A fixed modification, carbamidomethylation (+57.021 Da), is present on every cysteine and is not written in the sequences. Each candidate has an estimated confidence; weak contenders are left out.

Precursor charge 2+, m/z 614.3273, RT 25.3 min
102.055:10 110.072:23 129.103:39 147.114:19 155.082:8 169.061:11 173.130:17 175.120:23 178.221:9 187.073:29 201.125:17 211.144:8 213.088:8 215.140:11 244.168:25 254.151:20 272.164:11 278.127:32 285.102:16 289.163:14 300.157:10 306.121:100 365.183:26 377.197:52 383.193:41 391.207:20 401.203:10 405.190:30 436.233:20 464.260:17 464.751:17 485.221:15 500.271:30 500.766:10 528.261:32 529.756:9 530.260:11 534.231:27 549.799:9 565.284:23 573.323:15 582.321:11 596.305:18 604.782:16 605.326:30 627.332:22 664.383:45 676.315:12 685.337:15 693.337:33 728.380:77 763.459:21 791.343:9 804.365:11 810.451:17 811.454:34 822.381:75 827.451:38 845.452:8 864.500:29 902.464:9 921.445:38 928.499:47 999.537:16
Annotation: y1 (147.114); y2 (244.168); y3 (391.207); y4 (528.261); y5 (627.332); y6 (728.380); y7 (827.451); y8 (928.499); y8 2+ (464.751); y10 2+ (549.799); b2 (187.073); b3 (300.157); b4 (401.203); b5 (500.271); y1-H2O (129.103); y4-CH4SO (464.260); y6-CH4SO (664.383); y7-CH4SO (763.459); y8-CH4SO (864.500); b2-H2O (169.061); b4-H2O (383.193); a1 (102.055); a3 (272.164); parent-CH4SO 2+ (582.321); parent-H2O 2+ (605.326); TVHM(ox) internal (485.221); immonium H (110.072)
Candidate sequences:
1) EGITVTVHM(ox)PK (0.99)
PTMs: oxidation on M9; Formula: C53H90N14O17S; Precursor mass error: +5.8 ppm; Bond coverage: 10 of 10; Neutral mass: 1226.640 Da; Residues whose order the peaks leave open: none

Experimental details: Conditions of this sample: run type: standard; material: synthetic tryptic peptide pool. Spectra were recorded on Orbitrap Fusion ETD using HCD fragmentation. No biological sample was used; the peptides were synthesised.